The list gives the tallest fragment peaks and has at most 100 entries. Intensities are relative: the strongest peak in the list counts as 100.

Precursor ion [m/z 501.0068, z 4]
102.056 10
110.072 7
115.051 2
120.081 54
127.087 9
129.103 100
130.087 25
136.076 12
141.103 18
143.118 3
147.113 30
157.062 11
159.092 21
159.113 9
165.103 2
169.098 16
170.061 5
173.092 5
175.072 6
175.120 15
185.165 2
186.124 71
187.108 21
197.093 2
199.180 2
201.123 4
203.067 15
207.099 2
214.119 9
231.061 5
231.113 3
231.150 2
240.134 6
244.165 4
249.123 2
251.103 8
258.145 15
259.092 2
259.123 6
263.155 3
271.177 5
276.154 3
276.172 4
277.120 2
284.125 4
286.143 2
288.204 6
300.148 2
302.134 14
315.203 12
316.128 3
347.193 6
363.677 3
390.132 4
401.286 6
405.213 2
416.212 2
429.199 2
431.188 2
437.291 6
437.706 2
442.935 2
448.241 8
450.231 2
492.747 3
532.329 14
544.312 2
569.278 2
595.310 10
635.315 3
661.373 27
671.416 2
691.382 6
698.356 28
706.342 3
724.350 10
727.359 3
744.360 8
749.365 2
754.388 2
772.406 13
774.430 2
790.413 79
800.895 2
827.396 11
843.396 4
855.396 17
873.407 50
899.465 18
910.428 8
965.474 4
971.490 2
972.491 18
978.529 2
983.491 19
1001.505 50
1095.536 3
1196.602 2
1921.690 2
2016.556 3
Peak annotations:
102.056  imm(E)
120.081  imm(F)
129.103  y1-H2O
130.087  y1-NH3
147.113  y1
159.092  imm(W)
159.113  a2
169.098  b2-H2O
187.108  b2
258.145  y2-H2O
276.154  y2
284.125  b3-H2O
302.134  b3
347.193  y3
405.213  FKE internal
416.212  KETG internal
448.241  y4
595.310  y5
706.342  y6-H2O
724.350  y6
727.359  y12²⁺
800.895  y13²⁺
910.428  y7
1095.536  y9
1196.602  y10
Ranked matches:
1. VSDVFKETGKWEFTAEK, 0.99
Formula: C92H137N21O29; Matched intensity: 35%; Residues whose order the peaks leave open: V1-S2, K6-E7, G9-K10

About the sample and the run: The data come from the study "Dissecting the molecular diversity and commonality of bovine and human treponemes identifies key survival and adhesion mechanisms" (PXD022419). The sample: material: cell pellet. Proteolysis was carried out with trypsin. The peptides were measured on Q Exactive.